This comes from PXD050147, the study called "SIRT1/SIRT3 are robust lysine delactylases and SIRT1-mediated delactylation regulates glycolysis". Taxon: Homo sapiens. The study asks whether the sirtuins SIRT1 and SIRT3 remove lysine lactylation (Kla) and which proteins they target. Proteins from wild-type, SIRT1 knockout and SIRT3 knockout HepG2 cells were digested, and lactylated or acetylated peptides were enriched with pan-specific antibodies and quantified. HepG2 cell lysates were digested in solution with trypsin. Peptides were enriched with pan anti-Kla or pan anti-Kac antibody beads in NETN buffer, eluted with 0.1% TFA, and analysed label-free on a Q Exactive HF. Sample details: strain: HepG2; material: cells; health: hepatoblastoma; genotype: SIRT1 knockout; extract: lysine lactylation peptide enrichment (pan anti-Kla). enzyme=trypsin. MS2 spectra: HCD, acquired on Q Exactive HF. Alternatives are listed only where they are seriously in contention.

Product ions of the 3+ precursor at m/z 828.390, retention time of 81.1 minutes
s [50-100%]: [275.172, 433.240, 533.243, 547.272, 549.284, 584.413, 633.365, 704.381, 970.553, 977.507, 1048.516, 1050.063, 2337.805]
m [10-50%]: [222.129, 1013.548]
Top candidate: M(ox)ASNIFGTPEENQASWAK(lac)SAGAK (confidence 0.40); alternatively none of these (confidence 0.60)
Neutral mass: 2482.148 Da
Matched peaks:
275.172 y3+
433.240 y5+
533.243 b5+
633.365 y6+
704.381 y7+
977.507 y9+